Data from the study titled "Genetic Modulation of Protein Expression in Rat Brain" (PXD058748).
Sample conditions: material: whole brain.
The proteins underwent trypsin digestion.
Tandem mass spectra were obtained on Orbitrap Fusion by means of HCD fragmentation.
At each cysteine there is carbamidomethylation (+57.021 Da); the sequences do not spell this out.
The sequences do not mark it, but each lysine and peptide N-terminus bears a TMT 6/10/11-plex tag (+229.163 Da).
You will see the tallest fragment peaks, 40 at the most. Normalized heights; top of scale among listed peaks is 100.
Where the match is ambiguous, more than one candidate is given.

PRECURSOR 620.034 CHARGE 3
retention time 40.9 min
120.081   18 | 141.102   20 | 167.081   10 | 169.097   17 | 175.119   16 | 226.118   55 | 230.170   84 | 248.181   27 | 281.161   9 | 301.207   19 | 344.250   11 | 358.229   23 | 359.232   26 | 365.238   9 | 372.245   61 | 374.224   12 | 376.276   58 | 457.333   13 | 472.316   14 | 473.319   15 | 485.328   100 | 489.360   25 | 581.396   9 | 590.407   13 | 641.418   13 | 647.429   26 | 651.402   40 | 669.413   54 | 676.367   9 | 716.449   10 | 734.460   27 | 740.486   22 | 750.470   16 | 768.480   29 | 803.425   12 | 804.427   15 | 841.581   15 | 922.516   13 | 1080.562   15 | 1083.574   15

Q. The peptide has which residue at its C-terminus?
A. Lysine (K).

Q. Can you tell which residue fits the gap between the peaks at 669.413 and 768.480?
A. Measured gap 99.067 versus residue mass 99.068: a match to valine (V).

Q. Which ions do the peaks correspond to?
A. 376.276 = y1 +K | 489.360 = y2 +L | 590.407 = y3 +T | 647.429 = y4 +G | 734.460 = y5 +S | 922.516 = y7 +GM | 301.207 = b1 +A | 372.245 = b2 +A | 485.328 = b3 +L | 669.413 = b5 +PS | 768.480 = b6 +V | 716.449 = y5-H2O | 651.402 = b5-H2O | 750.470 = b6-H2O | 344.250 = a2 | 457.333 = a3 | 641.418 = a5 | 740.486 = a6 | 141.102 = int PA-CO | 169.097 = int PA | 226.118 = int PAG | 230.170 = whole tag

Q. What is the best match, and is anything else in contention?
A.
* AALPSVPAGMSGTLK [99%]

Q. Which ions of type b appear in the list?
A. b1, b2, b3, b5 and b6.

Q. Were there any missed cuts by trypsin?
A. Missed sites: 0.

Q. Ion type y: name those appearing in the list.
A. y1, y2, y3, y4, y5 and y7.